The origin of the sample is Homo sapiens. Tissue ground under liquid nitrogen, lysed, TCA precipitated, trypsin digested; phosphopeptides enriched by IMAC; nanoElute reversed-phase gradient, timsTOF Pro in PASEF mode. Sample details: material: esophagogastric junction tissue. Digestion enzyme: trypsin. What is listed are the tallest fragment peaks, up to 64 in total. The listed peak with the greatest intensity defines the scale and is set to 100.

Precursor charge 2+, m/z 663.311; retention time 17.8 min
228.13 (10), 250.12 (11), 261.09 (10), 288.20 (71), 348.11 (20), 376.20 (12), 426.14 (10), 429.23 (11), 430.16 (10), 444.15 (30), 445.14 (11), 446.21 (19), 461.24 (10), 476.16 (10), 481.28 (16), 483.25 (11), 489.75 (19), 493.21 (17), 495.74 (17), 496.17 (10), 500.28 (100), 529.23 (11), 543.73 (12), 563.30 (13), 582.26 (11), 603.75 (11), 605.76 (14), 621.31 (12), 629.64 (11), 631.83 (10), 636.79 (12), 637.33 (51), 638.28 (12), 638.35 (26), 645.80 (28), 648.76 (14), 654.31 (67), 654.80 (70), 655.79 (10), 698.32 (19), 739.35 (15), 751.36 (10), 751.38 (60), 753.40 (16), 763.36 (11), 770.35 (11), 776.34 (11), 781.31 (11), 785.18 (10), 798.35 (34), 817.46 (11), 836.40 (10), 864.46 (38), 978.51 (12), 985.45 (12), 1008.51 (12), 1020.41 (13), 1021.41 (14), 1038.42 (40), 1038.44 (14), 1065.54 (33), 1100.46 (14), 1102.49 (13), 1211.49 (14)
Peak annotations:
m/z 228.13: internal NI
m/z 261.09: b2
m/z 288.20: y2
m/z 376.20: y6++
m/z 444.15: b4-H2O
m/z 445.14: b4-NH3
m/z 446.21: internal MSNI
m/z 483.25: y4-NH3
m/z 489.75: y8++
m/z 500.28: y4
m/z 637.33: y5
m/z 654.31: precursor-H2O++
m/z 654.80: precursor-NH3++
m/z 751.38: y6
m/z 864.46: y7
m/z 978.51: y8
m/z 1020.41: b9-H2O
m/z 1021.41: b9-NH3
m/z 1038.44: b9
m/z 1065.54: y9
Ranking:
1) EMSNINHPDIR | confident, 99%
Molecular formula: C54H88N18O19S
Monoisotopic mass: 1324.6194 Da
Matched intensity: 52%
Bond coverage: 7 of 10
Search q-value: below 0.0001
Measured neutral mass: 1324.607 Da
Order not fixed by the main ion series: E1-M2, P8-D9, I10-R11